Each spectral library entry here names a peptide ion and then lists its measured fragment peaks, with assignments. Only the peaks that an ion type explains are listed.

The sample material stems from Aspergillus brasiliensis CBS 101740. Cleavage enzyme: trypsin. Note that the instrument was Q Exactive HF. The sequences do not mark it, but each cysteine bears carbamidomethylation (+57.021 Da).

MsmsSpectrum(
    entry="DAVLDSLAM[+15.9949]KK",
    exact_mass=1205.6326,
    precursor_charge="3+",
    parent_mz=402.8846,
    masses=[159.076, 86.097, 185.164, 187.071, 808.423, 744.421, 493.278, 461.257, 693.394, 404.716, 229.118, 347.203, 129.102, 201.123, 629.396, 213.160, 143.118, 88.040, 173.128, 316.148, 275.207, 84.081, 276.136, 422.240, 921.498, 298.137, 171.113, 542.367, 147.112, 606.359, 286.138, 328.189, 452.255, 857.502, 183.113, 372.714, 358.245, 510.792, 387.183, 257.195, 219.080, 790.406, 169.060, 203.065, 272.159, 415.215, 175.070],
    heights=[100, 61, 40, 35, 30, 25, 25, 23, 21, 19, 16, 14, 13, 13, 11, 11, 10, 10, 9, 9, 9, 8, 7, 6, 6, 6, 5, 5, 5, 4, 4, 4, 4, 4, 4, 4, 3, 3, 3, 3, 3, 3, 3, 3, 3, 2, 2],
    ion=["a2", "Imm-L/I", "int(VL-CO)", "b2", "y7", "y7-CH4SO", "y4", "y8++", "y6", "y7++", "int(LD)", "y6++", "y1-H2O", "int(SL)", "y6-CH4SO", "int(VL)", "int(AV-CO)", "a1", "int(SL-CO)", "int(LDS)", "y2", "Imm-K-NH3", "int(M[+15.9949]K)", "y3", "y8", "int(LDS-H2O)", "int(AV)", "y5-CH4SO", "y1", "y5", "b3", "int(VLD)", "y8-H2O++", "y8-CH4SO", "int(SL-H2O)", "y7-CH4SO++", "y3-CH4SO", "y9++", "int(DSLA)", "y2-H2O", "int(AM[+15.9949])", "y7-H2O", "b2-H2O", "int(DS)", "int(SLA)", "int(VLDS)", "int(DS-CO)"]
)
P(correct): 99%

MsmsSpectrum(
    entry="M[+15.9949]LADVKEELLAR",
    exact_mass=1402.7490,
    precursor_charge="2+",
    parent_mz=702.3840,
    masses=[233.130, 858.502, 730.409, 175.119, 1072.596, 1143.633, 261.127, 601.365],
    heights=[100, 91, 53, 52, 43, 41, 37, 31],
    ion=["a2", "y7", "y6", "y1", "y9", "y10", "b2", "y5"]
)
P(correct): 99%